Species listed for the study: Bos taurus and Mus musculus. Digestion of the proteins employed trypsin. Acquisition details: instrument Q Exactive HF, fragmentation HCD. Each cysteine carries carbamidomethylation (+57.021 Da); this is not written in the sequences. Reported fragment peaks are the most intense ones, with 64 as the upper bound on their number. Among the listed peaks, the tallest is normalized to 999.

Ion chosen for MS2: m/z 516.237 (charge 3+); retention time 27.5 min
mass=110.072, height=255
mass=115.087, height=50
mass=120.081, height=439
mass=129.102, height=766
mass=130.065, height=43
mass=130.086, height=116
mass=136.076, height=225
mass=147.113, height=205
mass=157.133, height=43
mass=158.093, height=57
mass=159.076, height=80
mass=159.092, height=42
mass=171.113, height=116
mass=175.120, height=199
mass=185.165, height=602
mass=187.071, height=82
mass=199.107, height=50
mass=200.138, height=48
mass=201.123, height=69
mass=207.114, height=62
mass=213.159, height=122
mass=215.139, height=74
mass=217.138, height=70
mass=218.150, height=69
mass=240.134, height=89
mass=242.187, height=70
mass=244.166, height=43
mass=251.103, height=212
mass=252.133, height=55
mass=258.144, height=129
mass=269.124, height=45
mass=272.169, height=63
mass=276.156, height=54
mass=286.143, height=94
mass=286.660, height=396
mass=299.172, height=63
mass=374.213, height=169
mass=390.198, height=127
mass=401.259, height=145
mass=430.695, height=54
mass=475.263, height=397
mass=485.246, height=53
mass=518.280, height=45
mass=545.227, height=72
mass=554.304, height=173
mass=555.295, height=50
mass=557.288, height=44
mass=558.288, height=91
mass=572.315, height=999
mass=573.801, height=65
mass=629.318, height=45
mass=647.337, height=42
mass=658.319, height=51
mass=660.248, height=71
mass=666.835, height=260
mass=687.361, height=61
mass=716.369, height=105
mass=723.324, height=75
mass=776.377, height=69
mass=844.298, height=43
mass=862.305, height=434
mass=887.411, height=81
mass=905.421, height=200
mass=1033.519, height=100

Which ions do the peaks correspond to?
{"y(1)-NH3": 158.093, "y(1)": 175.120, "b(2)": 200.138, "y(5)++": 286.660, "y(3)": 374.213, "y(4)": 475.263, "b(5)": 545.227, "y(5)-H2O": 554.304, "y(5)-NH3": 555.295, "y(5)": 572.315, "b(6)": 660.248, "b(8)-H2O": 844.298, "b(8)": 862.305}

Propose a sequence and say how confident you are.
  AKDDDDSDIPTAQR	very high

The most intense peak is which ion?
mz=572.315; ion=y(5); description=the last 5 residues (PTAQR), charge 1+

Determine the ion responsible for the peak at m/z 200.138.
m/z 200.138 corresponds to b(2), i.e. the first 2 residues (AK), charge 1+.

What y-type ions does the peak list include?
y1, y3, y4 and y5.